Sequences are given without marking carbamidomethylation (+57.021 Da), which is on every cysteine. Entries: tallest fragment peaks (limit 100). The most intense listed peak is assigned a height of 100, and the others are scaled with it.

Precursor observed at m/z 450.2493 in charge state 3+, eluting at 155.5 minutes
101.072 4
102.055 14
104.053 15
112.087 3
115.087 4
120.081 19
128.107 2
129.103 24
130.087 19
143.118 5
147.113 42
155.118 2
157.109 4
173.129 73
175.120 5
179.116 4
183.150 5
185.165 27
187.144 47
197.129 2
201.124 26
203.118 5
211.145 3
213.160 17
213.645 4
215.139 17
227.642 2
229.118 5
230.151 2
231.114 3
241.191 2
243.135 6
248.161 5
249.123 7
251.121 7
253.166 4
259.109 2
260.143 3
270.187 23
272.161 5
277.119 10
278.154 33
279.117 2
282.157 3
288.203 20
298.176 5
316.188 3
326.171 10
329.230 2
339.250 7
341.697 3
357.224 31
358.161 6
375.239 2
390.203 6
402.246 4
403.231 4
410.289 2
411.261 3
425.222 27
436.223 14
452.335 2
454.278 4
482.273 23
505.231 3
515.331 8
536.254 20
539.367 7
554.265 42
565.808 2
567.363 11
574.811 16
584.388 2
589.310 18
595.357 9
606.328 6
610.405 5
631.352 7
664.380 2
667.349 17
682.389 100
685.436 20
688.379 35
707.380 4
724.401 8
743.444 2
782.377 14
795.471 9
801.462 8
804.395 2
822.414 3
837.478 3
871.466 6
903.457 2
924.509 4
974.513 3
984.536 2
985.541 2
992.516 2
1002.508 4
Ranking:
1. SLRPLDIEFMK - 90%
2. SLRPLDLEFMK - 10%
The I/L forms fit the peaks equally well.
Modified residues: none; Bond coverage: 10 of 10; Observed mass: 1347.726 Da; Stretches of unproven order: none
Identified fragments (best match):
Imm-E: 102.055
Imm-M: 104.053
Imm-R-NH3: 112.087
Imm-F: 120.081
y1-H2O+: 129.103
y1-NH3+: 130.087
y1+: 147.113
a2+: 173.129
b3++: 179.116
int. PL-CO: 183.150
b2+: 201.124
int. PL: 211.145
int. IE-CO: 215.139
b4++: 227.642
int. LD: 229.118
int. IE: 243.135
int. EF-CO: 249.123
int. FM-CO: 251.121
int. EF-H2O: 259.109
y2-H2O+: 260.143
int. EF: 277.119
y2+: 278.154
int. FM: 279.117
int. PLD: 326.171
a3+: 329.230
b6++: 341.697
b3+: 357.224
int. DIE: 358.161
int. IEF: 390.203
y3+: 425.222
b4+: 454.278
int. RPLD: 482.273
int. DIEF: 505.231
y4-H2O+: 536.254
a5+: 539.367
y4+: 554.265
y9-H2O++: 565.808
b5+: 567.363
y9++: 574.811
y10++: 631.352
b6-H2O+: 664.380
y5+: 667.349
b6+: 682.389
y6+: 782.377
b7+: 795.471
b8+: 924.509
y8+: 992.516

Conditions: Sample: Homo sapiens. Conditions of this sample: strain: HMEC; material: cell line. Fragmentation = HCD.